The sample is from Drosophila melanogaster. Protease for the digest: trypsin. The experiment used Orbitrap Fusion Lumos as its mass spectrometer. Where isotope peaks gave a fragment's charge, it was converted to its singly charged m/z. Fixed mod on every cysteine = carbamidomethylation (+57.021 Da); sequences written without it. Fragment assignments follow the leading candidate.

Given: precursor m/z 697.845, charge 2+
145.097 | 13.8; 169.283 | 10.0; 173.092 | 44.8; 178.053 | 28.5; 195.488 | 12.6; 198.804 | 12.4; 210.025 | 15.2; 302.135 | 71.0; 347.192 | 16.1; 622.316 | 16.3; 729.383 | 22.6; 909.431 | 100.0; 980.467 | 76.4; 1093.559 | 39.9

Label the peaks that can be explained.
- 347.192: y3
- 622.316: y5
- 909.431: y8
- 980.467: y9
- 1093.559: y10
- 173.092: b2
- 302.135: b3
- 145.097: a2

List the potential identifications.
- TAELAGTEFQAEK - almost certain

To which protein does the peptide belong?
Large subunit GTPase 1 homolog (Ns3, Q9W590), residues 66 to 78.

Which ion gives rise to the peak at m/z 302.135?
m/z 302.135: b3, the first 3 residues (TAE), charge 1+.